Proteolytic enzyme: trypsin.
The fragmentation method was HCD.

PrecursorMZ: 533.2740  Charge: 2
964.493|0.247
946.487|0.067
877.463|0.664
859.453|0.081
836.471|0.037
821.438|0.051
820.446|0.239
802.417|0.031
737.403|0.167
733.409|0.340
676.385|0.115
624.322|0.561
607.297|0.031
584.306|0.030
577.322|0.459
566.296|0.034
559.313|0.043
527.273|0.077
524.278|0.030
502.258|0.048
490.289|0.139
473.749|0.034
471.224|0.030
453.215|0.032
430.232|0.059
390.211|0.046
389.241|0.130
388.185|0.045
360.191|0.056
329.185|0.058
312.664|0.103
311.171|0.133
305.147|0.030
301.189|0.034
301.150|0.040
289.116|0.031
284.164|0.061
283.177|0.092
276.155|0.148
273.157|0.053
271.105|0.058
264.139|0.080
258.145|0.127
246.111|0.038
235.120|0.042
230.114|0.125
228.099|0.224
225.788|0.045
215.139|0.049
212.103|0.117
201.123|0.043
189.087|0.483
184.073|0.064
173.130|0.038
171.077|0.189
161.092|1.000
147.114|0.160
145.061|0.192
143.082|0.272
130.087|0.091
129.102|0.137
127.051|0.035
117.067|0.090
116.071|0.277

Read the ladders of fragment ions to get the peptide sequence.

Charge 2+ and m/z 533.2740 put the neutral mass of the precursor at 1064.533 Da.

y series | from C-terminus | start H2O + H+ (19.018):
y1 147.114: +128.096 = K
y2 276.155: +129.041 = E
y3 389.241: +113.086 = L/I
y4 490.289: +101.048 = T
y5 577.322: +87.033 = S
y6 676.385: +99.063 = V
y7 733.409: +57.024 = G
y8 820.446: +87.037 = S
y9 877.463: +57.017 = G
y10 964.493: +87.030 = S
From the last y ion to the whole peptide (MH+): 101.05 = T

The b ladder begins at 1.007 (a proton) and is read from the N-terminus:
b2 189.087: +188.080 = a gap (could be G + M, or S + T, in either order)
b3 246.111: +57.024 = G

Assigned peptide TSGSGVSTLEK, theoretical mass 1064.535 Da. The steps do not tell L from I, so the letters chosen there are not shown by the ladders.

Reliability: firm
Assigned peaks:
* 161.092 = a(2)
* 877.463 = y(9)
* 189.087 = b(2)
* 577.322 = y(5)
* 733.409 = y(7)
* 964.493 = y(10)
* 820.446 = y(8)
* 228.099 = b(3)-H2O
* 145.061 = int SG
* 171.077 = b(2)-H2O
* 147.114 = y(1)
* 276.155 = y(2)
* 490.289 = y(4)
* 129.102 = y(1)-H2O
* 389.241 = y(3)
* 258.145 = y(2)-H2O
* 676.385 = y(6)
* 130.087 = y(1)-NH3
* 117.067 = int SG-CO
* 859.453 = y(9)-H2O
* 946.487 = y(10)-H2O
* 430.232 = y(9)-H2O++
* 215.139 = int TL
* 559.313 = y(5)-H2O
* 301.150 = int GSGV
* 246.111 = b(3)
* 127.051 = int SG-H2O
* 473.749 = y(10)-H2O++
* 289.116 = int SGSG
* 524.278 = precursor-H2O++
* 471.224 = b(6)-H2O